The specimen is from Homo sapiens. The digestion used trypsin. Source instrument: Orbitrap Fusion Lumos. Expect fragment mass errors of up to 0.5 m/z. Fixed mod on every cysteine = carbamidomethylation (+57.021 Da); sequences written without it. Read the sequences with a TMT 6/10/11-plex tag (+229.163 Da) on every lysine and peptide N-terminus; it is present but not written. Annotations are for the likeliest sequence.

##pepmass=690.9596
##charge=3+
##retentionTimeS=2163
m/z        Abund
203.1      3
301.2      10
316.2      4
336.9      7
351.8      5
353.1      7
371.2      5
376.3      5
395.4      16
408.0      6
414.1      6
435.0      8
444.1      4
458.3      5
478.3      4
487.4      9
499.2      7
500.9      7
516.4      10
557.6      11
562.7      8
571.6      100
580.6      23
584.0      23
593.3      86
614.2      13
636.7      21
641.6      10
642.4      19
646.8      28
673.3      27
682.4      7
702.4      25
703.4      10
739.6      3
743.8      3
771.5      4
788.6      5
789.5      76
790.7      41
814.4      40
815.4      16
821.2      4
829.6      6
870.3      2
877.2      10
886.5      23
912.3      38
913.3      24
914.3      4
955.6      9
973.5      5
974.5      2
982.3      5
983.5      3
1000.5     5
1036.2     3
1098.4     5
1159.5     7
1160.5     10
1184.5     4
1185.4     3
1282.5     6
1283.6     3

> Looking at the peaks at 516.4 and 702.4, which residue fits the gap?
Subtraction gives 186.0, which matches the residue mass of tryptophan (W) (186.1).

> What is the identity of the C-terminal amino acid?
Aspartate, D.

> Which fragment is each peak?
* 414.1 = y3 +LS[+79.9663]D
* 912.3 = y8
* 1098.4 = y9 +W
* 1282.5 = y11 +PS
* 516.4 = b4
* 702.4 = b5 +W
* 789.5 = b6 +S
* 395.4 = b6++
* 886.5 = b7 +P
* 973.5 = b8 +S
* 487.4 = b8++
* 1159.5 = b9 +W
* 580.6 = b9++
* 829.6 = b14++
* 203.1 = y2-H3PO4
* 316.2 = y3-H3PO4
* 814.4 = y8-H3PO4
* 1000.5 = y9-H3PO4
* 1184.5 = y11-H3PO4
* 771.5 = b6-H2O
* 955.6 = b8-H2O
* 478.3 = b8-H2O++
* 571.6 = b9-H2O++
* 301.2 = y2 or b1
* 703.4 = b5 13C
* 913.3 = y8 13C
* 974.5 = b8 13C
* 1283.6 = y11 13C

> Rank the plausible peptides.
1. AASGWSPSWPNDGDLS[+79.9663]D | 0.99

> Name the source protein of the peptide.
FYVE, RhoGEF and PH domain-containing protein 2 (FGD2, Q7Z6J4), residues 639 to 655.

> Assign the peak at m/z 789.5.
m/z 789.5 = b6; the first 6 residues (AASGWS), charge 1+.